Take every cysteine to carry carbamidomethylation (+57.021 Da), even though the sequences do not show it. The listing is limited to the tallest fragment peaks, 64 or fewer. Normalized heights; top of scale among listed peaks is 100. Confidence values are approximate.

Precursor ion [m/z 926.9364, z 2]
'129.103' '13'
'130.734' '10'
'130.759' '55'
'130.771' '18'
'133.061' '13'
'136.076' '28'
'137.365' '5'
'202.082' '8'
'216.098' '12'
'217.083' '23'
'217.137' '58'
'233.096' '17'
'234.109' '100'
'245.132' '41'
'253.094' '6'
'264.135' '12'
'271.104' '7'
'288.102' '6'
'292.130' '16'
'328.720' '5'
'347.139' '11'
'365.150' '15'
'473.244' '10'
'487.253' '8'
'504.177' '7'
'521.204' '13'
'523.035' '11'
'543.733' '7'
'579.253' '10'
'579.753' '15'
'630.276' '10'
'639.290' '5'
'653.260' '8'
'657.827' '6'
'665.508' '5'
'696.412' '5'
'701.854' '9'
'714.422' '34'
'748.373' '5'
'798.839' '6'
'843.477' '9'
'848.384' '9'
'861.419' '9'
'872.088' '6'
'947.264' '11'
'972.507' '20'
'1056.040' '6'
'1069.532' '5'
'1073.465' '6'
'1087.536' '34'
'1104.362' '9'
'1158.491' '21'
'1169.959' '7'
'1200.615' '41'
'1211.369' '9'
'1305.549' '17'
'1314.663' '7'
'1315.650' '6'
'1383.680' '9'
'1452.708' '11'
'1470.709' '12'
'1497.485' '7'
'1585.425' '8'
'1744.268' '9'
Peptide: MIIDKLEEDINSSMTN [0.99]
Chemical formula: C76H129N19O30S2; Explained intensity: 54%; Bond coverage: 11 of 15; Source protein: Poly(rC)-binding protein 1 (PCBP1, Q15365); Species: Homo sapiens; Residues whose order the peaks leave open: I3-D4, K5-L6
Fragment matches: 133.061 y1 | 234.109 y2 | 365.150 y3 | 653.260 y6 | 861.419 y15 2+ | 245.132 b2 | 473.244 b4 | 714.422 b6 | 972.507 b8 | 1087.536 b9 | 1200.615 b10 | 1314.663 b11 | 216.098 y2-H2O | 217.083 y2-NH3 | 347.139 y3-H2O | 521.204 y5-H2O | 696.412 b6-H2O | 1069.532 b9-H2O | 1383.680 b12-H2O | 1470.709 b13-H2O | 217.137 a2 | 202.082 NS internal | 233.096 MT internal

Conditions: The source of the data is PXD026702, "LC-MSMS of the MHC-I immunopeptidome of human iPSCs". Sample organism: Homo sapiens. Sample details: strain: Fibro-iPSC; material: cells; treatment: untreated; extract: MHC class I immunoprecipitation (W6/32). No protease was added before measurement. Instrument for these spectra: Q Exactive HF.